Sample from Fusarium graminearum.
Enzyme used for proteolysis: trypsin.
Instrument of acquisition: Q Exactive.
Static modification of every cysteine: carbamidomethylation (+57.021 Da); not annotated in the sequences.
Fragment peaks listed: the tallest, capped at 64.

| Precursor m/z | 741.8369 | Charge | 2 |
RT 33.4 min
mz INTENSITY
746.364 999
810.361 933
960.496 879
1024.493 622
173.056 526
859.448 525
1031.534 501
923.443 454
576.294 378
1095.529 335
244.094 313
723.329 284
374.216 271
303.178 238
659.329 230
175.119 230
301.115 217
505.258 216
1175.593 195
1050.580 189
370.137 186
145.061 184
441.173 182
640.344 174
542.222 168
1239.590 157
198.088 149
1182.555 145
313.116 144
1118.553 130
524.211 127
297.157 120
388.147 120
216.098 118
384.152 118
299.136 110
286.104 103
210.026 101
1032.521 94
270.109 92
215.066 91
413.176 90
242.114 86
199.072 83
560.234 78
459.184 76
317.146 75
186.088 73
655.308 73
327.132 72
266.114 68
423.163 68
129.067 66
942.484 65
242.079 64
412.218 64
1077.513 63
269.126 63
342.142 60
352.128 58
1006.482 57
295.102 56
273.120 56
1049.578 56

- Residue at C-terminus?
  The residue is arginine (R).

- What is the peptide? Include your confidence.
  1) DGAGSATLSM(+15.99)AMAGAR - 0.99

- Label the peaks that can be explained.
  [(175.119, "y(1)"), (303.178, "y(3)"), (374.216, "y(4)"), (505.258, "y(5)"), (576.294, "y(6)"), (723.329, "y(7)"), (810.361, "y(8)"), (923.443, "y(9)"), (1024.493, "y(10)"), (1095.529, "y(11)"), (1182.555, "y(12)"), (1239.590, "y(13)"), (173.056, "b(2)"), (244.094, "b(3)"), (301.115, "b(4)"), (388.147, "b(5)"), (459.184, "b(6)"), (560.234, "b(7)"), (659.329, "y(7)-CH4SO"), (746.364, "y(8)-CH4SO"), (859.448, "y(9)-CH4SO"), (960.496, "y(10)-CH4SO"), (1006.482, "y(10)-H2O"), (1031.534, "y(11)-CH4SO"), (1077.513, "y(11)-H2O"), (1175.593, "y(13)-CH4SO"), (370.137, "b(5)-H2O"), (441.173, "b(6)-H2O"), (542.222, "b(7)-H2O"), (655.308, "b(8)-H2O"), (145.061, "a(2)"), (216.098, "a(3)"), (273.120, "a(4)"), (129.067, "internal GA"), (186.088, "internal GAG"), (317.146, "internal GSAT")]